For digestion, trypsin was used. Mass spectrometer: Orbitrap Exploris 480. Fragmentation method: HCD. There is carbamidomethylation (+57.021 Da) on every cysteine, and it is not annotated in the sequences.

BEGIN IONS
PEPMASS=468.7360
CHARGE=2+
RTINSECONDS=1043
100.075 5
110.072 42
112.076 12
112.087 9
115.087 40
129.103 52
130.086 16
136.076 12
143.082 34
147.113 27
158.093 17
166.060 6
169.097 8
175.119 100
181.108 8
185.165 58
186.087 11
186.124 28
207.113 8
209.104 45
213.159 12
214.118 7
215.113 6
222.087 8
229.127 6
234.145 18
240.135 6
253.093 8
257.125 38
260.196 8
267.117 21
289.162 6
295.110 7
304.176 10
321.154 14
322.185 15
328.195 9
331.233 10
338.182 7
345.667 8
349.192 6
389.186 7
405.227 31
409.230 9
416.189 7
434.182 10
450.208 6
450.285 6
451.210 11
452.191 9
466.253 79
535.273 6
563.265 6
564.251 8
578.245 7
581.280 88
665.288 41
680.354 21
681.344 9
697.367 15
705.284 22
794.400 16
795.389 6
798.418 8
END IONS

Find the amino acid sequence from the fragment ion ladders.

Precursor m/z = 468.7360, charge = 2+, neutral mass = 935.457 Da.

Here is the y series, read from the C-terminus and starting from water plus a proton (19.018):
y1 175.119: +156.101 = R
y3 409.230: +234.111 = tentatively A + Y, or F + S, or H + P, order unknown
y4 466.253: +57.023 = G
y5 581.280: +115.027 = tentatively D
y6 680.354: +99.074 = V
Intact peptide (MH+) less the final y ion: 256.11 = tentatively Q + Q

We read the b series from the N-terminus, starting from a proton (1.007):
b2 143.082: +142.075 = tentatively A + A
b3 257.125: +114.043 = N

Together the steps give {142.075}NV{115.027}G{234.111}R, with each open stretch written as its mass.

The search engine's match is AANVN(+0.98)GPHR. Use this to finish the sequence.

AA weighs 142.074, for the gap of 142.075.
N(+0.98) weighs 115.027, for the gap of 115.027.
PH weighs 234.112, for the gap of 234.111.
The peptide's calculated mass is 935.457 Da.

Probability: 99%
Assignments: y1 +R at 175.119, y3 +PH at 409.230, y4 +G at 466.253, y5 +N(+0.98) at 581.280, y6 +V at 680.354, b2 +AA at 143.082, b3 +N at 257.125, y1-NH3 at 158.093, y5-NH3 at 564.251, y7-NH3++ at 389.186, b4-H2O at 338.182, a2 at 115.087, internal AN at 186.087, internal NV-CO at 186.124, internal NV at 214.118, immonium H at 110.072, immonium R-NH3 at 112.087